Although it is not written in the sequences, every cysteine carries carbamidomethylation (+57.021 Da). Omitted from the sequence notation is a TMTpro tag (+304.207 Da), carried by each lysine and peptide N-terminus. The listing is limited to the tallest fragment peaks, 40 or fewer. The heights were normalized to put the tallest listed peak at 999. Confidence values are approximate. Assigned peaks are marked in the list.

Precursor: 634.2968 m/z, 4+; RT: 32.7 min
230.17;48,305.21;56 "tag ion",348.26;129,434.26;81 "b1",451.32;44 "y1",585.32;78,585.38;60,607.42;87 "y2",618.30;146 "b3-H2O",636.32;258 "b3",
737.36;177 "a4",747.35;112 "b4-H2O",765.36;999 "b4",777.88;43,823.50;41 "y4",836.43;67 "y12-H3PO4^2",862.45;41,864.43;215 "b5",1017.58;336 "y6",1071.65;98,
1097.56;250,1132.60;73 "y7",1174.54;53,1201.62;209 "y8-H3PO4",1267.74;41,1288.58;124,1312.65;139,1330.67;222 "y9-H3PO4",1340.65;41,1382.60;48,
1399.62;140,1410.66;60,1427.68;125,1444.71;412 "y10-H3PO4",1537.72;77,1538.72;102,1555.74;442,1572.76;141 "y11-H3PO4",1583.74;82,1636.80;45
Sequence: EDSEVQNES(ph)DGHTDRK, probability 99%
PTMs: phosphorylation on S9
Calculated monoisotopic mass: 2533.1579 Da
Precursor error: +0.1 ppm
Explained intensity: 62%
Backbone bonds with an ion: 9 of 15
From protein: Protein IWS1 homolog (Iws1, Q8C1D8)
Organism: Mus musculus
Observed mass: 2533.158 Da
Order not shown by the fragments: D2-S3, Q6-S9, G11-H12, T13-D14

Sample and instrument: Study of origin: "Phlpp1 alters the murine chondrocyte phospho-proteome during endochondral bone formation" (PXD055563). Sample organism: Mus musculus. Digested with trypsin. What were the spectra measured on? Orbitrap Fusion Lumos.